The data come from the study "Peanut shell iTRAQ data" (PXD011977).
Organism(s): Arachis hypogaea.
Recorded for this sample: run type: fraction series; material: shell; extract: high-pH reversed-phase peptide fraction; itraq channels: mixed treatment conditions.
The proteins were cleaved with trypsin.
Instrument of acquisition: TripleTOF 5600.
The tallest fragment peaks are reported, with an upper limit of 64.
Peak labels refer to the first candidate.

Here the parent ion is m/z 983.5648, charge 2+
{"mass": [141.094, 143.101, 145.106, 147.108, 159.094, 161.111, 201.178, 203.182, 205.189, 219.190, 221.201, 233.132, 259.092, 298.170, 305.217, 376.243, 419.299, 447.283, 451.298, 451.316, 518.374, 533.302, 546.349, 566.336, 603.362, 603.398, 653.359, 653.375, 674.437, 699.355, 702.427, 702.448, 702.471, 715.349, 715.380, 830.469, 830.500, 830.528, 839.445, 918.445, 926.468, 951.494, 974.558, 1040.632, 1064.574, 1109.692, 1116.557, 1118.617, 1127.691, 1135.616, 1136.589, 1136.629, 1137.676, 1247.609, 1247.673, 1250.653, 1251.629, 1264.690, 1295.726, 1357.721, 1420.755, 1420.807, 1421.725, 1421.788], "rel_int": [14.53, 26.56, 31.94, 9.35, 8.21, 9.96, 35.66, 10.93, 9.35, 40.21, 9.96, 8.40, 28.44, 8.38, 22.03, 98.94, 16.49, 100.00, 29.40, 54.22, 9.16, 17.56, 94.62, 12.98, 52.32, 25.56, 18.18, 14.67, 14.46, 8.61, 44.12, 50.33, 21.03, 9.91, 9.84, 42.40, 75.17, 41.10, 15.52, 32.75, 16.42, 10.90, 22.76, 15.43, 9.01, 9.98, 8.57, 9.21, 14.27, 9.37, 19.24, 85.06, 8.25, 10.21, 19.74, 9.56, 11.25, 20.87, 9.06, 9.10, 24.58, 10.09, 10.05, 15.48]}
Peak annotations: 451.316 is y1 +K[+304.2054] | 566.336 is y2 +D | 653.375 is y3 +S | 839.445 is y4 +W | 926.468 is y5 +S | 1136.629 is y7 +PL | 1264.690 is y8 +Q | 1420.755 is y10 +GV | 376.243 is b1 +[+304.2054]-A | 447.283 is b2 +A | 546.349 is b3 +V | 603.362 is b4 +G | 702.448 is b5 +V | 830.500 is b6 +Q | 1040.632 is b8 +PL | 1127.691 is b9 +S | 1118.617 is y7-H2O | 1247.673 is y8-NH3 | 1295.726 is b10-H2O | 419.299 is a2 | 974.558 is precursor-H2O++ | 159.094 is immonium W
Proposed sequence: [+304.2054]-AAVGVQPLSWSDK[+304.2054] [very high]
Modifications: an iTRAQ 8-plex tag on the N-terminus and an iTRAQ 8-plex tag on K13; Formula: C75[13C]14H144N22[15N]2O25; Calculated monoisotopic mass: 1965.1145 Da; Mass error: +0.3 ppm; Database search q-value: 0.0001; Order not shown by the fragments: P7-L8